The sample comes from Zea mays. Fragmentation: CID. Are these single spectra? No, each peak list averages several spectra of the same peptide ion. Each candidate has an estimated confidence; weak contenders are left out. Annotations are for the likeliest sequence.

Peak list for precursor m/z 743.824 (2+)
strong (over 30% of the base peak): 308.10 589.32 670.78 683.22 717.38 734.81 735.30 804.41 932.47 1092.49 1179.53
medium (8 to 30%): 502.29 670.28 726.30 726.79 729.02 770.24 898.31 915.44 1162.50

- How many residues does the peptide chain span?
  It has 12 residues.

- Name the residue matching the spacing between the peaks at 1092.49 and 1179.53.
  The separation is 87.04, consistent with serine (S) at residue mass 87.03.

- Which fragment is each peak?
  502.29 y4, 589.32 y5, 717.38 y6, 804.41 y7, 932.47 y8, 1092.49 y9, 1179.53 y10, 670.28 y11++, 308.10 b2, 683.22 b5, 770.24 b6, 898.31 b7, 915.44 y8-NH3, 1162.50 y10-NH3, 734.81 parent-H2O++, 735.30 parent-NH3++, 670.78 y11++ 13C

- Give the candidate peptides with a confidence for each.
  FC[+57.0215]SC[+57.0215]QSQSNLQK
Match probability: 99%
Close rivals: none close

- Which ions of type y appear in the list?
  y4, y5, y6, y7, y8, y9, y10 and y11.

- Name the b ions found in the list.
  b2, b5, b6 and b7.

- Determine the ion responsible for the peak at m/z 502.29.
  Peak m/z 502.29 -> y4: the last 4 residues (NLQK), charge 1+.